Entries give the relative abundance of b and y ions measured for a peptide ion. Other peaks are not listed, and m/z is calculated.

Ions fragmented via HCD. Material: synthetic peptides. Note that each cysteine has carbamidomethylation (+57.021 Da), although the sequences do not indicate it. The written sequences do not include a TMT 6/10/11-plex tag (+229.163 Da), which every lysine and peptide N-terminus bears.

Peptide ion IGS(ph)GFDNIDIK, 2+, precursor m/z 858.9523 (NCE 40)
343.254	52	b1
376.276	91	y1
400.276	20	b2
489.360	100	y2
604.387	28	y3
717.471	10	y4
831.514	22	y5
946.541	7	y6
1150.631	4	y8
1228.545	2	b9

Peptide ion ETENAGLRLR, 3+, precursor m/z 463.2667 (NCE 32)
175.119	48	y1
279.198	2	y4++
288.203	22	y2
307.708	5	y5++
343.227	11	y6++
359.213	23	b1
400.248	40	y7++
444.304	2	y3
460.260	64	b2
464.770	7	y8++
515.294	30	y9++
550.799	40	b8++
557.388	2	y4
589.303	100	b3
607.341	32	b9++
614.410	15	y5
685.447	5	y6
703.346	65	b4
774.383	9	b5
799.490	5	y7
831.405	12	b6
944.489	7	b7
1029.580	4	y9

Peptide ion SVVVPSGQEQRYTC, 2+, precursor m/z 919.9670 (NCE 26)
179.048	1	y1
280.096	3	y2
317.202	14	b1
416.271	29	b2
443.159	1	y3
515.339	58	b3
599.261	2	y4
614.407	100	b4
698.891	8	b11++
727.319	15	y5
780.423	6	b12++
830.946	14	b13++
983.572	2	b8
1041.442	2	y8
1112.615	8	b9
1128.474	3	y9
1225.527	67	y10
1324.595	15	y11
1423.663	8	y12
1522.732	3	y13

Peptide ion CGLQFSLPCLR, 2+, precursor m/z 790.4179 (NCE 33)
175.119	100	y1
288.203	15	y2
390.201	80	b1
447.222	31	b2
448.234	11	y3
545.286	84	y4
560.306	58	b3
658.370	21	y5
688.365	66	b4
745.403	91	y6
835.433	39	b5
892.471	36	y7
922.465	67	b6
1020.530	36	y8
1035.549	73	b7
1133.614	12	y9
1190.635	39	y10

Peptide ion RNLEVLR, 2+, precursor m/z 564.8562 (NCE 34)
175.119	100	y1
288.203	6	y2
371.724	13	b4++
386.271	9	b1
387.271	31	y3
421.258	9	b5++
477.800	21	b6++
629.398	8	y5
742.441	28	b4
743.441	35	y6
841.509	16	b5
954.593	59	b6

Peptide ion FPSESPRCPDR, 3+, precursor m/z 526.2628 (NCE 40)
175.119	100	y1
274.118	1	y4++
290.146	2	y2
352.169	2	y5++
377.239	64	b1
387.199	19	y3
400.695	7	y6++
444.211	26	y7++
474.291	3	b2
508.733	2	y8++
515.780	8	b7++
547.229	22	y4
552.249	3	y9++
561.323	23	b3
595.795	2	b8++
600.775	40	y10++
690.366	30	b4
701.835	18	b10++
703.330	2	y5
777.398	11	b5
1200.543	1	y10

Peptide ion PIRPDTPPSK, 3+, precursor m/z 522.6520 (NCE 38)
280.684	4	y3++
298.708	6	b3++
329.210	13	y4++
376.276	5	y1
404.748	100	b5++
440.307	3	b2
455.271	10	b6++
463.308	5	y2
503.798	2	b7++
560.361	21	y3
657.413	24	y4
758.461	19	y5
808.488	3	b5
909.536	1	b6
970.541	2	y7

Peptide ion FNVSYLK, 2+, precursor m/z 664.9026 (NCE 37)
376.276	95	y1
377.239	57	b1
489.360	52	y2
491.282	100	b2
590.350	56	b3
652.423	42	y3
677.382	62	b4
739.455	88	y4
838.524	27	y5
840.445	47	b5
952.567	44	y6
953.529	43	b6

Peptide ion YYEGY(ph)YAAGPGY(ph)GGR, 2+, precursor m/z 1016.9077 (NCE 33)
175.119	36	y1
232.140	17	y2
289.162	40	y3
393.234	36	b1
532.192	18	y4
556.297	16	b2
589.213	8	y5
685.339	26	b3
686.266	75	y6
742.361	15	b4
743.287	100	y7
814.324	71	y8
885.361	56	y9
985.391	39	b5
1148.454	38	b6
1219.491	38	b7
1290.528	41	b8
1291.454	17	y11
1347.550	27	b9
1348.476	34	y12
1477.519	13	y13
1501.624	7	b11
1640.582	11	y14

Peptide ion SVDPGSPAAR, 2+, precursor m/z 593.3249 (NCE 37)
175.119	18	y1
317.202	8	b1
414.246	3	y4
416.271	5	b2
531.298	68	b3
655.352	100	y7
685.372	3	b5
770.379	2	y8
772.404	11	b6
940.494	3	b8
1011.531	3	b9

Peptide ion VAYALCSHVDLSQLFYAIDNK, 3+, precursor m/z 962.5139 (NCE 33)
329.239	9	b1
376.276	45	y1
400.276	8	b2
490.319	55	y2
566.295	49	b8++
605.346	37	y3
615.829	42	b9++
634.376	12	b4
673.342	100	b10++
718.430	44	y4
729.884	52	b11++
747.460	17	b5
773.400	38	b12++
789.467	54	y5
837.430	49	b13++
893.972	75	b14++
907.491	15	b6
952.530	52	y6
967.506	34	b15++
994.523	17	b7
1049.037	17	b16++
1084.556	10	b17++
1099.599	48	y7
1212.683	21	y8
1427.773	15	y10

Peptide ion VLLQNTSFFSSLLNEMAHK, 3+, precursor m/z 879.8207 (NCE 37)
257.171	13	y2++
292.690	6	y3++
329.239	18	b1
376.276	100	y1
442.323	24	b2
479.753	12	y6++
513.335	71	y2
536.295	10	y7++
555.407	26	b3
584.372	47	y3
683.465	35	b4
715.412	32	y4
797.508	21	b5
844.455	18	y5
898.556	16	b6
958.498	47	y6
985.588	37	b7
1071.582	25	y7
1132.656	31	b8
1184.666	7	y8
1271.698	7	y9
1279.725	14	b9
1358.730	10	y10
1453.789	8	b11

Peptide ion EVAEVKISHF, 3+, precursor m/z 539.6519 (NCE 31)
166.086	3	y1
303.145	21	y2
359.213	2	b1
390.177	8	y3
430.763	1	y5++
458.281	4	b2
480.297	3	y6++
503.261	3	y4
529.318	6	b3
557.847	62	b6++
614.389	46	b7++
629.871	2	y9++
657.905	100	b8++
726.435	6	b9++
757.429	3	b5
860.519	2	y5
959.588	2	y6

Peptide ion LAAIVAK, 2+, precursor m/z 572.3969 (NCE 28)
343.254	100	b1
376.276	92	y1
414.291	69	b2
447.313	52	y2
485.328	68	b3
546.381	89	y3
598.413	73	b4
659.465	65	y4
697.481	40	b5
730.502	50	y5
768.518	20	b6
801.540	93	y6